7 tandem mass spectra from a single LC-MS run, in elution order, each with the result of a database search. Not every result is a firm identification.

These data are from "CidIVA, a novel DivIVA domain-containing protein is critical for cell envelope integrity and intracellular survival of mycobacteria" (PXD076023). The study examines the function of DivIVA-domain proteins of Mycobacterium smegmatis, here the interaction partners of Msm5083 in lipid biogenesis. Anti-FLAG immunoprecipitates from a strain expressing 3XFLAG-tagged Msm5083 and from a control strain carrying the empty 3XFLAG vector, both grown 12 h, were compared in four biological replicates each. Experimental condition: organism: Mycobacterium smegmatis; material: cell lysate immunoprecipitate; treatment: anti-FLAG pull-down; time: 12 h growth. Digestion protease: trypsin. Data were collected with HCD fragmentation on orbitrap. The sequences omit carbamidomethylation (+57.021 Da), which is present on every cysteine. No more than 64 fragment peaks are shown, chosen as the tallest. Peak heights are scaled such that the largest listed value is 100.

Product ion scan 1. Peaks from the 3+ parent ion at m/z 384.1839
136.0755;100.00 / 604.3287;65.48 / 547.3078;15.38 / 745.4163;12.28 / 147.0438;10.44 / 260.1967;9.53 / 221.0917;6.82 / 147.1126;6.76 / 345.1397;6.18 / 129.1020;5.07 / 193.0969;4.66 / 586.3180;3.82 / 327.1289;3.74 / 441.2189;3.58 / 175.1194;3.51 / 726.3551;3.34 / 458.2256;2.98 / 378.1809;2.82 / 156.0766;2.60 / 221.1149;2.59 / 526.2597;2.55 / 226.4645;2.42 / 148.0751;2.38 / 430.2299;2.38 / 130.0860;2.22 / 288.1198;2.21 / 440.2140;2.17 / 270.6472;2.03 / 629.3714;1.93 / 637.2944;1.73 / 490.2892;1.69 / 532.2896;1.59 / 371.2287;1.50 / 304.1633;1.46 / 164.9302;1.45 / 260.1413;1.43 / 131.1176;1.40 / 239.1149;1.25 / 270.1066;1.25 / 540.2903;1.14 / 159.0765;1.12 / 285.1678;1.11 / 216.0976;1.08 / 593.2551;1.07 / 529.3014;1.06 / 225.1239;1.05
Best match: HTWGEVHER
Probability: 85%
Molecular formula: C50H71N17O15; Measured neutral mass: 1149.530 Da
Fragment matches: y3 (441.2189), y1 (175.1194), y6 (726.3551), precursor-H2O^3+ (378.1809), y3^2+ (221.1149), y4^2+ (270.6472), y2 (304.1633), b2 (239.1149), y4 (540.2903)

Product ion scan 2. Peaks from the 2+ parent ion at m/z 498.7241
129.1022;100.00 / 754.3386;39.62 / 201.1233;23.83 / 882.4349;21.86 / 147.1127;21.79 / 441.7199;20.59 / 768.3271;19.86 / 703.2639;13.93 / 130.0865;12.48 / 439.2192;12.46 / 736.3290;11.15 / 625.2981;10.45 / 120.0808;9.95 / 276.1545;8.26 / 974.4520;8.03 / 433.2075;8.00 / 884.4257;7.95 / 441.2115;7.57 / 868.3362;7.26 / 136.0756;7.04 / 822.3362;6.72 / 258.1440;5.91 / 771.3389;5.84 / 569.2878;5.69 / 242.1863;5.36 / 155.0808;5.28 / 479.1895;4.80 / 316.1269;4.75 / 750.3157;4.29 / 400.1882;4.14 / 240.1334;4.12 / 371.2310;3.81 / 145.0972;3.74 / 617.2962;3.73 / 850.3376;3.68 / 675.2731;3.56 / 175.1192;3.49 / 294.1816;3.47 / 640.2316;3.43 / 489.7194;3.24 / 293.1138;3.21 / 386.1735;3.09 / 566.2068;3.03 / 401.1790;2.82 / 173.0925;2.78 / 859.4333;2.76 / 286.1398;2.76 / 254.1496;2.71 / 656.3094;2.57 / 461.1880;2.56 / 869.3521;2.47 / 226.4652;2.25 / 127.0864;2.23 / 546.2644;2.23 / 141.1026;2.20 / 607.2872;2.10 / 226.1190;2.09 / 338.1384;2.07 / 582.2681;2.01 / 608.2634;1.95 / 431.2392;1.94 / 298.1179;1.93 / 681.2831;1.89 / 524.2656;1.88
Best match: DLGEEHFK with a sodium ion in place of a proton (+21.982 Da) (unlocalised)
Probability: 90%
Measured neutral mass: 995.434 Da
Fragment matches: y1-H2O (129.1022), a2 (201.1233), y1 (147.1127), y6 (768.3271), b6 (703.2639), y1-NH3 (130.0865), imm(F) (120.0808), y7^2+ (441.2115), a7 (822.3362), a3 (258.1440), y6-H2O (750.3157), b7 (850.3376), a6 (675.2731), y2 (294.1816), precursor-H2O^2+ (489.7194), b5 (566.2068), b3 (286.1398), y4 (582.2681), y3 (431.2392)

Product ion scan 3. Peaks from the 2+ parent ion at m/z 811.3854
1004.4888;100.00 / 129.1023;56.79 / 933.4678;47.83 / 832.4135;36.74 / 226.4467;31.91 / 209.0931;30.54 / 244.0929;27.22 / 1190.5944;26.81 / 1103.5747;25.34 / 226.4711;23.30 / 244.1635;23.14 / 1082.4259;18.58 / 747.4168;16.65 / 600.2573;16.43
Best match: TSNESVATGATEAAGAGK
Probability: 90%
Molecular formula: C64H108N20O29; Measured neutral mass: 1620.756 Da
Fragment matches: y12 (1004.4888), y1-H2O (129.1023), y11 (933.4678), y10 (832.4135), NE internal (244.0929), y14 (1190.5944), y13 (1103.5747), b6-H2O (600.2573)

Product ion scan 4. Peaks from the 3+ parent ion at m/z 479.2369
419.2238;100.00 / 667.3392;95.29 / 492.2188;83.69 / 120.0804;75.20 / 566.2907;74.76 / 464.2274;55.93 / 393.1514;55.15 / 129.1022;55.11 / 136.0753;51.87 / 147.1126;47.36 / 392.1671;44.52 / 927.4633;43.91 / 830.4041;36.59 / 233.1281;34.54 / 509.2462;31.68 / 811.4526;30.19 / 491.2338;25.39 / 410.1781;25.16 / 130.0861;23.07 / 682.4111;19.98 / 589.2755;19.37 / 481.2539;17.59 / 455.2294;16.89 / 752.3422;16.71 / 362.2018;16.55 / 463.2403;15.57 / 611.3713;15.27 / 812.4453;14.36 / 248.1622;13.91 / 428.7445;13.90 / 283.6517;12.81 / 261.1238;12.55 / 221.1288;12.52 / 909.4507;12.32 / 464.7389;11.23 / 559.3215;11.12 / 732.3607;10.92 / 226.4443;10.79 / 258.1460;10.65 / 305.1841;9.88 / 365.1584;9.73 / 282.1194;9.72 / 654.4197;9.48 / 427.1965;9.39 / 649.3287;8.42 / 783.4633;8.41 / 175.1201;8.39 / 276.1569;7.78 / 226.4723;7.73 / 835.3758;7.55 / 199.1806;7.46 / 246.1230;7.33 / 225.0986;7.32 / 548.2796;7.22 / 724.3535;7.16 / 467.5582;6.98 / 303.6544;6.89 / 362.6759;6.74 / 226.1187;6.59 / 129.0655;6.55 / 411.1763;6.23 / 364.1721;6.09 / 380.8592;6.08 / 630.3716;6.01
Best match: QGSHVPYTFGGGTK
Probability: 99%
Molecular formula: C64H94N18O20; Measured neutral mass: 1434.689 Da
Fragment matches: y5 (419.2238), y7 (667.3392), b5-NH3 (492.2188), imm(F) (120.0804), y6 (566.2907), y9^2+ (464.2274), b4-NH3 (393.1514), y1-H2O (129.1022), imm(Y) (136.0753), y1 (147.1126), b4-H2O (392.1671), y9 (927.4633), y8 (830.4041), PY-CO internal (233.1281), b5 (509.2462), b5-H2O (491.2338), b4 (410.1781), y1-NH3 (130.0861), b6-NH3 (589.2755), a5 (481.2539), y9-H2O^2+ (455.2294), b7-NH3 (752.3422), y4 (362.2018), y2 (248.1622), y6^2+ (283.6517), PY internal (261.1238), y9-H2O (909.4507), y3 (305.1841), GSH internal (282.1194), b8-NH3^2+ (427.1965), y7-H2O (649.3287), b5-H2O^2+ (246.1230), SH internal (225.0986), y6-H2O (548.2796), b6^2+ (303.6544)

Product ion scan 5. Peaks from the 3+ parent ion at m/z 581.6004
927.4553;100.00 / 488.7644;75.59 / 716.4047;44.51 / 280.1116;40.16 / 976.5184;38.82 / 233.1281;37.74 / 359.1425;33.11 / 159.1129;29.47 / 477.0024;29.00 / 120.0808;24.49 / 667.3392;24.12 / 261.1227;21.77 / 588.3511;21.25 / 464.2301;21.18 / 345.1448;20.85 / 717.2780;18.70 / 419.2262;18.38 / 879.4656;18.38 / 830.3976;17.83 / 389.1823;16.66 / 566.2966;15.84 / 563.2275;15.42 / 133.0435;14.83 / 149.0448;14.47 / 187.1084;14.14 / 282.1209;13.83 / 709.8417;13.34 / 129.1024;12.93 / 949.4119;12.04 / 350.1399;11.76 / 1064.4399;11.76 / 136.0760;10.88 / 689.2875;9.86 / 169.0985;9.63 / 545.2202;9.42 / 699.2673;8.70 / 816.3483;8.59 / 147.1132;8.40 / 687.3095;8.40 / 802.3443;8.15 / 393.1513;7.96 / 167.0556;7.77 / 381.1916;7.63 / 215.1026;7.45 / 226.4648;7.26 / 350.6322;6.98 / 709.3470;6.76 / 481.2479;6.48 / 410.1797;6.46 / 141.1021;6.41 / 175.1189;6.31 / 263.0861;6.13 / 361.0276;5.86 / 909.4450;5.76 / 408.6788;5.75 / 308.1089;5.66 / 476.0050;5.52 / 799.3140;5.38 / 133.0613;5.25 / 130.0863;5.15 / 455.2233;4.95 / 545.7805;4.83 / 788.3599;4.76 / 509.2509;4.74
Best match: CFQGSHVPYTFGGGTK
Probability: 99%
Molecular formula: C78H111N21O23S; Measured neutral mass: 1741.779 Da
Fragment matches: y9 (927.4553), a2 (280.1116), PY-CO internal (233.1281), b6^2+ (359.1425), imm(F) (120.0808), y7 (667.3392), PY internal (261.1227), y9^2+ (464.2301), b6 (717.2780), y5 (419.2262), y8 (830.3976), y6 (566.2966), a1 (133.0435), GSH internal (282.1209), y14-NH3^2+ (709.8417), y1-H2O (129.1024), b6-H2O^2+ (350.1399), imm(Y) (136.0760), a6 (689.2875), b6-H2O (699.2673), b7 (816.3483), y1 (147.1132), GSHV internal (381.1916), b6-NH3^2+ (350.6322), y14-H2O^2+ (709.3470), QGSH internal (410.1797), y9-H2O (909.4450), b7^2+ (408.6788), b2 (308.1089), b7-NH3 (799.3140), y1-NH3 (130.0863), y9-H2O^2+ (455.2233)

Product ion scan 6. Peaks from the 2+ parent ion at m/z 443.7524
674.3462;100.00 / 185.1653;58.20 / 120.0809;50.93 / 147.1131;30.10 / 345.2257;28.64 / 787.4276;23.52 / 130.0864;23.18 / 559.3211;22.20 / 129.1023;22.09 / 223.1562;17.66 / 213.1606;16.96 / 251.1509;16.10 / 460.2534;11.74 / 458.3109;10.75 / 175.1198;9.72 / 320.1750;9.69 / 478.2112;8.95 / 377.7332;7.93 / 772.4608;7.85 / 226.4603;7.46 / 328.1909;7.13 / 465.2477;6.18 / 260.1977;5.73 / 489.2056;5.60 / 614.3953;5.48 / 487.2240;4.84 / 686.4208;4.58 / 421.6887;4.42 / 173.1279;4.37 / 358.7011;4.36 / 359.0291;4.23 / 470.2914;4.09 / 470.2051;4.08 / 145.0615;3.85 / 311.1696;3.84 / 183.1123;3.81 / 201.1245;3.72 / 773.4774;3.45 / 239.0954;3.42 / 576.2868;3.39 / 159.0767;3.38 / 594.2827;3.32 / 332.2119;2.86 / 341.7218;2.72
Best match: VLDVDGLR
Probability: 98%
Molecular formula: C38H67N11O13; Measured neutral mass: 885.490 Da
Fragment matches: y6 (674.3462), a2 (185.1653), y3 (345.2257), y7 (787.4276), y5 (559.3211), b2 (213.1606), y4 (460.2534), y1 (175.1198), b3 (328.1909)

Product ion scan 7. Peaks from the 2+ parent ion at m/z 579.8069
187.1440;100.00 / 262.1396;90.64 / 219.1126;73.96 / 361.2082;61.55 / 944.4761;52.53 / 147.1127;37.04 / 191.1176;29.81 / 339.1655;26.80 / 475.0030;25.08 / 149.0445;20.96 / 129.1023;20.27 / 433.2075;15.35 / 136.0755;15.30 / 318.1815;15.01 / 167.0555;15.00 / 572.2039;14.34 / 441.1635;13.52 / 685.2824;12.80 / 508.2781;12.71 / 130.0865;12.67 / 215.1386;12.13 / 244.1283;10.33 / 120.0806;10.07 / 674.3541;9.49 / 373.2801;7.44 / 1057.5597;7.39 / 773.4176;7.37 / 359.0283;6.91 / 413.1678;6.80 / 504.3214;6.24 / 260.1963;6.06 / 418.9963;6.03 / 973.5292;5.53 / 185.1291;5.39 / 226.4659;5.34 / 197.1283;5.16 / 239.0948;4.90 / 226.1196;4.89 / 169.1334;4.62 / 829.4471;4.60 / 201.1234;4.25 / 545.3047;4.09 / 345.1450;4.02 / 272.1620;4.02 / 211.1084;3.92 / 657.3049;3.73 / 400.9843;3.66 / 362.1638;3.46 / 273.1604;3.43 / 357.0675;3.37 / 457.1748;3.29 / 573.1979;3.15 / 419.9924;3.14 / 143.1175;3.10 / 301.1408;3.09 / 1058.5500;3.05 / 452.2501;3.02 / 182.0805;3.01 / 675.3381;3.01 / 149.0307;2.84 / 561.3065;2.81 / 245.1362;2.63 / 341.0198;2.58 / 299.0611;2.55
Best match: TLDN[Ammonia-loss]DIMLIK
Probability: 70%
Measured neutral mass: 1157.599 Da
Fragment matches: a2 (187.1440), y8 (944.4761), y1 (147.1127), y1-H2O (129.1023), LDN[Ammonia-loss]D internal (441.1635), y1-NH3 (130.0865), b2 (215.1386), y3 (373.2801), y9 (1057.5597), y4 (504.3214), y2 (260.1963), b2-H2O (197.1283), y7 (829.4471), N[Ammonia-loss]DIM internal (457.1748)